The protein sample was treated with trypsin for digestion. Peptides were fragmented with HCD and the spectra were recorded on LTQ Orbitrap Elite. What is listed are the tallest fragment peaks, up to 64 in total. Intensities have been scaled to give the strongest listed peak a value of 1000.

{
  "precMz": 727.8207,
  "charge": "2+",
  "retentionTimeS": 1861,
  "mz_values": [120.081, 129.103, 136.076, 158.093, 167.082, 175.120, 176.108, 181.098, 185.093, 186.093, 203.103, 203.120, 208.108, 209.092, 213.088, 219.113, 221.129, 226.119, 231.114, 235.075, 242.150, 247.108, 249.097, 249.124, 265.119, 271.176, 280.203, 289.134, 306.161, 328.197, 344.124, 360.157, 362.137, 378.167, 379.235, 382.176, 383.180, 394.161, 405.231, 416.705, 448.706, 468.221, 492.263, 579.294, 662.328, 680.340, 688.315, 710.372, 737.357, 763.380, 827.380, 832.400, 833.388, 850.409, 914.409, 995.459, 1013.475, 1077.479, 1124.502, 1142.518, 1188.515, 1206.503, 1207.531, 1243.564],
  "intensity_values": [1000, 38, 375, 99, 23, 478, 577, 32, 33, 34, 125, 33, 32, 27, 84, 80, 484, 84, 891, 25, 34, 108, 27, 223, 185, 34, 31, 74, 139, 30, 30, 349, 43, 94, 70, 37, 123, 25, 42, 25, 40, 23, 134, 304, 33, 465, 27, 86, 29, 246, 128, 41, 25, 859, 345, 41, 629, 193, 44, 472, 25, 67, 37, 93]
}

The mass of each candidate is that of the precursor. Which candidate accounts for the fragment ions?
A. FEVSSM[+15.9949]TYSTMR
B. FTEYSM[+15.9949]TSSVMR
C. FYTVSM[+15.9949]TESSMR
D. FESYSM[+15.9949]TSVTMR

Option B: FTEYSM[+15.9949]TSSVMR. b and y ion matches: 2 for A, 12 for B, 2 for C and 2 for D.

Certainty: 0.99
Ions assigned: 175.120 -> y1, 306.161 -> y2, 405.231 -> y3, 492.263 -> y4, 579.294 -> y5, 680.340 -> y6, 827.380 -> y7, 914.409 -> y8, 1077.479 -> y9, 1206.503 -> y10, 249.124 -> b2, 378.167 -> b3, 158.093 -> y1-NH3, 289.134 -> y2-NH3, 662.328 -> y6-H2O, 763.380 -> y7-CH4SO, 850.409 -> y8-CH4SO, 448.706 -> y8-H2O(2+), 1013.475 -> y9-CH4SO, 1142.518 -> y10-CH4SO, 1188.515 -> y10-H2O, 1243.564 -> y11-CH4SO, 231.114 -> b2-H2O, 360.157 -> b3-H2O, 221.129 -> a2, 235.075 -> int(SM[+15.9949]), 394.161 -> int(TEY), 120.081 -> imm F, 136.076 -> imm Y